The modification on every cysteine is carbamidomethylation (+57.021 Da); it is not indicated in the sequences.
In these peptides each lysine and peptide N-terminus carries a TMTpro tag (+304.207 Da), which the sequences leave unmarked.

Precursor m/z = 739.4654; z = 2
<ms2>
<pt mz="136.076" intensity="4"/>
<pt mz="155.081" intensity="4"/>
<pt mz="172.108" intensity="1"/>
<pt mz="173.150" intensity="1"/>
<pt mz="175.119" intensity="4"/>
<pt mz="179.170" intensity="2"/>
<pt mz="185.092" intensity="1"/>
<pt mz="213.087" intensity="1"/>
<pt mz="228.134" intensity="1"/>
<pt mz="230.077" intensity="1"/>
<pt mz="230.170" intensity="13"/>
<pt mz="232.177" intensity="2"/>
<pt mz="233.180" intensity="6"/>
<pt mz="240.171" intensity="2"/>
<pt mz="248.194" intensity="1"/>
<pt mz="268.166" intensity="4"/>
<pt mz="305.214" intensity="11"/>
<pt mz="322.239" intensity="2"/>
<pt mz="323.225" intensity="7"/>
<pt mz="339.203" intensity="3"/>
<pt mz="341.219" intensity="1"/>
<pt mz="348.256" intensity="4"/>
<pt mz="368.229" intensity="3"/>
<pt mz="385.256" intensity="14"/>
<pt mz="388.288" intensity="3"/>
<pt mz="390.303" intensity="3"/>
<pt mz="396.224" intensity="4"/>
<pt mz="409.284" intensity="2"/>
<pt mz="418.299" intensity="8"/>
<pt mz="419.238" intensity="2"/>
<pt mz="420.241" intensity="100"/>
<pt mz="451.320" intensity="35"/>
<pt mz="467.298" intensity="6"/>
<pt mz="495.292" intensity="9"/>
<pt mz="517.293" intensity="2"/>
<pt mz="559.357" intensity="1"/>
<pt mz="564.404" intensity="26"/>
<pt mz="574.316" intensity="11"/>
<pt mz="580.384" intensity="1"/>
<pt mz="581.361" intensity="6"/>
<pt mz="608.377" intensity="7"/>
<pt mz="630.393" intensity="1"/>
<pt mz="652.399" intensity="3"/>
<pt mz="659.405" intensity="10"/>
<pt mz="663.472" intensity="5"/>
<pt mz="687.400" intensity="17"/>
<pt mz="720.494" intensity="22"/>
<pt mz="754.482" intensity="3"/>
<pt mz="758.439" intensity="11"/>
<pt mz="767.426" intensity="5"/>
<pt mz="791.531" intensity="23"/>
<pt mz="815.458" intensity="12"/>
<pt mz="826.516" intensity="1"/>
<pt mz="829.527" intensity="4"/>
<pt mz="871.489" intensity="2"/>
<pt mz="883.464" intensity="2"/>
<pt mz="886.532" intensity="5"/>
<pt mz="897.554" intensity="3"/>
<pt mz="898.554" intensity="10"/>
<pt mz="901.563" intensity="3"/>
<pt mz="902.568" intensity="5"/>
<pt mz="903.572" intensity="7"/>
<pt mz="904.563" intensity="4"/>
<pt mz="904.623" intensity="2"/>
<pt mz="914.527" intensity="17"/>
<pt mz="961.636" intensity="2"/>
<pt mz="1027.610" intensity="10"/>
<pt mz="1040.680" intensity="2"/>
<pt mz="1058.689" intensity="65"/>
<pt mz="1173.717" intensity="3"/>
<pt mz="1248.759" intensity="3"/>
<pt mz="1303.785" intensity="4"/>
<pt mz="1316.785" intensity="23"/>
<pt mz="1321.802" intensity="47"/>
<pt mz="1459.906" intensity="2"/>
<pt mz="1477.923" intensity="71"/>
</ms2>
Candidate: DPGIAGVIK (confidence 99%)
Modified residues: only the fixed ones; Formula: C55[13C]14H118N12[15N]4O18; Precursor mass error: +0.1 ppm; Explained intensity: 66%; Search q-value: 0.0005; Protein's organism: Python bivittatus; Order not fixed by the main ion series: none
Ion assignments: 420.241 is b1; 1477.923 is prec; 1058.689 is y8; 451.320 is y1; 564.404 is y2; 791.531 is y5; 720.494 is y4; 687.400 is b4; 914.527 is b7; 815.458 is b6; 574.316 is b3; 758.439 is b5; 305.214 is tag ion; 1027.610 is b8; 659.405 is a4; 495.292 is internal-PGIAGV; 663.472 is y3; 886.532 is a7; 268.166 is internal-PGI; 155.081 is internal-PG; 396.224 is internal-PGIAG; 339.203 is internal-PGIA; 961.636 is y7; 517.293 is b2; 904.623 is y6; 341.219 is internal-IAGV; 228.134 is internal-AGV

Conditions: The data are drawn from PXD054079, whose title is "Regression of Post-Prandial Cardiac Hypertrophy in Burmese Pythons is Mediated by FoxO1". Sample origin: Python bivittatus. Conditions of this sample: material: heart ventricle tissue; mixed: pooled feeding timepoints (TMT multiplex). Digestion enzyme: trypsin. Note that the instrument was Q Exactive HF-X. Processing: isotope clusters collapsed and converted to charge 1; other peaks left as measured.